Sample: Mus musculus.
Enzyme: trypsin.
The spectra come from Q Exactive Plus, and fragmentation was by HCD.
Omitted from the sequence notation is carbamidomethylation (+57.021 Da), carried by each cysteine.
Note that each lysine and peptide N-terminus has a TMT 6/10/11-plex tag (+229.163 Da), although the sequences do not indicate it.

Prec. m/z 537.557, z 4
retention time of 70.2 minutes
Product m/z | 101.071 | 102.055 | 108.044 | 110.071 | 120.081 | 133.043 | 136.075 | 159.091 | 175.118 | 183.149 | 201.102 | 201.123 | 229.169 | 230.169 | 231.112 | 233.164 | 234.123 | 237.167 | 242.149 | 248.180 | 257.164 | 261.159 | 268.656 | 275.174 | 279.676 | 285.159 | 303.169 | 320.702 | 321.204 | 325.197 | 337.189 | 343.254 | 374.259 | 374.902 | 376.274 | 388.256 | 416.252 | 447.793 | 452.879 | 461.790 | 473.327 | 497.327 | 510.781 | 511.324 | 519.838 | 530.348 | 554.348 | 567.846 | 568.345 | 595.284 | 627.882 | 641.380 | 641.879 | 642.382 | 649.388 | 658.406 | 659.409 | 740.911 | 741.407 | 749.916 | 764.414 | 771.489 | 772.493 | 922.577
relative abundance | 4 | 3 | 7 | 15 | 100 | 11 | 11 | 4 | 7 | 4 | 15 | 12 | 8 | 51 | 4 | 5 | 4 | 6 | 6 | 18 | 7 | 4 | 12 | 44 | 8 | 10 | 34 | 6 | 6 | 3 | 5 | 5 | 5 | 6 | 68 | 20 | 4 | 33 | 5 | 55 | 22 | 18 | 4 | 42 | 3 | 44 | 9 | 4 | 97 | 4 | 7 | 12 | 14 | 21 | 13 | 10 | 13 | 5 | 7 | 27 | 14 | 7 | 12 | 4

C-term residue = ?
The residue is lysine (K).

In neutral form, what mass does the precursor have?
2146.199 Da, where the mass equals 4 times (m/z − 1.00728).

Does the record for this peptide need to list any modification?
No modification to report.

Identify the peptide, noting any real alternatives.
KTSFVNFTDICK, confident

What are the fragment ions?
Imm-F 120.081; Imm-C(cam) 133.043; tag ion 230.169; y(2)++ 268.656; y(3)++ 325.197; y(1)+ 376.274; b(3)++ 388.256; b(4)++ 461.790; b(5)++ 511.324; b(6)++ 568.345; b(7)++ 641.879; b(7)++ isotope 642.382; y(3)+ 649.388; b(9)-H2O++ 740.911; b(9)-NH3++ 741.407; b(9)++ 749.916; y(4)+ 764.414; b(4)+ 922.577